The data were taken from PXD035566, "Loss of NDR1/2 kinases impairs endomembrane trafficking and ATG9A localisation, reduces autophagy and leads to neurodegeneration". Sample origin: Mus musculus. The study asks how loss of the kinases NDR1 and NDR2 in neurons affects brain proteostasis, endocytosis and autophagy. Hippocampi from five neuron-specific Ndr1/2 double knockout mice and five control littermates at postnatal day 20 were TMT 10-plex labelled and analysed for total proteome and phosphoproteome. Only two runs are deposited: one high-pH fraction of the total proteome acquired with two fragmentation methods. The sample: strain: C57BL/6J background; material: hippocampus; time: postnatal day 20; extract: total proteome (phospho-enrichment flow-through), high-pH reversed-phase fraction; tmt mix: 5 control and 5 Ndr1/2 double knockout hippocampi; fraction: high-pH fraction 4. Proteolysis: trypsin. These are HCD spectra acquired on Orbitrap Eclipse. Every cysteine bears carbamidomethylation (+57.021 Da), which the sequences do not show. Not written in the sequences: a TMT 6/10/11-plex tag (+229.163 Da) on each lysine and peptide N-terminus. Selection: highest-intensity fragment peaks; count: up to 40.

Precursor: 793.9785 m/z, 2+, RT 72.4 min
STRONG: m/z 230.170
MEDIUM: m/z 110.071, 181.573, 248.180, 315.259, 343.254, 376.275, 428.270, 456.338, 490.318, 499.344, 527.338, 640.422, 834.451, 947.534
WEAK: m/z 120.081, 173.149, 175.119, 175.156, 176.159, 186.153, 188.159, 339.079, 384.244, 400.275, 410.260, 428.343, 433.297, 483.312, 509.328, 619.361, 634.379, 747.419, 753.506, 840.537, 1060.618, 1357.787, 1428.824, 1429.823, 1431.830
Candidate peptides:
1. PTVIISQEGGK (prob. 99%)
Modified residues: only the fixed ones
Formula: C65[13C]8H125N15[15N]2O21
Calculated monoisotopic mass: 1585.9445 Da
Intensity explained: 64%
Protein: Fatty acid-binding protein, brain (Fabp7, P51880)
Taxon: Mus musculus
Observed mass: 1585.942 Da
Order taken from the database: P1-T2
Fragment ions: cleaved tag = 230.170, y1 = 376.275, a2 = 400.275, b2-18 = 410.260, b2 = 428.270, y2 = 433.297, y3 = 490.318, a3 = 499.344, b3-18 = 509.328, b3 = 527.338, y4 = 619.361, b4 = 640.422, y5 = 747.419, b5 = 753.506, y6 = 834.451, b6 = 840.537, y7 = 947.534, y8 = 1060.618